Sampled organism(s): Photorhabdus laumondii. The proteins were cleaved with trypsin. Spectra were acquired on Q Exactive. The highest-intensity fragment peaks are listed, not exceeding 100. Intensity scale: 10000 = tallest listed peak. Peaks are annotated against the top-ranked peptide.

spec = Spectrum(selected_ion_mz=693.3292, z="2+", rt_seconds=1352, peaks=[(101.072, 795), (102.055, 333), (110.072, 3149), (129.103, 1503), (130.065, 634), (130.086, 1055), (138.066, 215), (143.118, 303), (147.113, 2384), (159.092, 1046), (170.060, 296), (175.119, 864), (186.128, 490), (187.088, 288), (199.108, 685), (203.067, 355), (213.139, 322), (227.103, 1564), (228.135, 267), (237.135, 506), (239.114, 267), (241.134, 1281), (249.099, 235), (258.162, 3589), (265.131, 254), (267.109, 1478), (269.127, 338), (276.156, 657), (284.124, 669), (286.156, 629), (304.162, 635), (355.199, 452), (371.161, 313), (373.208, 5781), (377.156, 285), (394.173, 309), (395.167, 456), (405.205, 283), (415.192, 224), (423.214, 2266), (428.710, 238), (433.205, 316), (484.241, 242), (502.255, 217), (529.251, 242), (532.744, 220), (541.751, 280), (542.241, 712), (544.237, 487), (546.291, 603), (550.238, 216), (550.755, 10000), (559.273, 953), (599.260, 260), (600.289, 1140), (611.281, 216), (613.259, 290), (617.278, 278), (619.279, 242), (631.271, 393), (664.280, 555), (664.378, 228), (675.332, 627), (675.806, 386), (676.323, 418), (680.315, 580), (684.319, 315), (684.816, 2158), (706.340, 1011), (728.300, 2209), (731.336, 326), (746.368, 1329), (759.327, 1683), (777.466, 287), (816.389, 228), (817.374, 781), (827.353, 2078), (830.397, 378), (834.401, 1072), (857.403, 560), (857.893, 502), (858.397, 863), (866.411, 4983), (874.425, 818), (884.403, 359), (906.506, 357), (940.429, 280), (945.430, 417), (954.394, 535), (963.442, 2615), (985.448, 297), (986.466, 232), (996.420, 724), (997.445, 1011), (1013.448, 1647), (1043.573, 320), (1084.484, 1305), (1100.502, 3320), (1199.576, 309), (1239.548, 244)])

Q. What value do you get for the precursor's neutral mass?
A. M = (m/z − 1.00728) × 2 = 1384.644 Da.

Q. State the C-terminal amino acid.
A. Residue: lysine (K).

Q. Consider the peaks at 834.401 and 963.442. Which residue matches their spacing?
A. Spacing 129.041 -> glutamate (E), residue mass 129.043.

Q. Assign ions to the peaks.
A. 147.113: y1; 276.156: y2; 373.208: y3; 502.255: y4; 559.273: y5; 706.340: y6; 834.401: y7; 963.442: y8; 1100.502: y9; 550.755: y9++; 1199.576: y10; 600.289: y10++; 286.156: b2; 423.214: b3; 680.315: b5; 884.403: b7; 1013.448: b8; 1239.548: b10; 129.103: y1-H2O; 130.086: y1-NH3; 355.199: y3-H2O; 484.241: y4-H2O; 542.241: y5-NH3; 816.389: y7-H2O; 817.374: y7-NH3; 945.430: y8-H2O; 541.751: y9-H2O++; 405.205: b3-H2O; 996.420: b8-NH3; 258.162: a2; 985.448: a8; 684.319: prec-H2O++; 684.816: prec-NH3++; 199.108: internal-EP-CO; 227.103: internal-EP; 237.135: internal-VH; 239.114: internal-HE-CO; 249.099: internal-HE-H2O; 267.109: internal-HE; 284.124: internal-GEP; 377.156: internal-HEQ-H2O; 395.167: internal-HEQ; 101.072: Imm-Q; 102.055: Imm-E; 110.072: Imm-H; 159.092: Imm-W; 986.466: a8 M+1

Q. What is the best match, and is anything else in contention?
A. WVHEQFGEPEK
Estimated confidence: very strong
Further peaks fit a co-eluting peptide: NTQHEIFITQR (2+, m/z 693.86): 175.119: y1; 664.378: y5; 777.466: y6; 906.506: y7; 1043.573: y8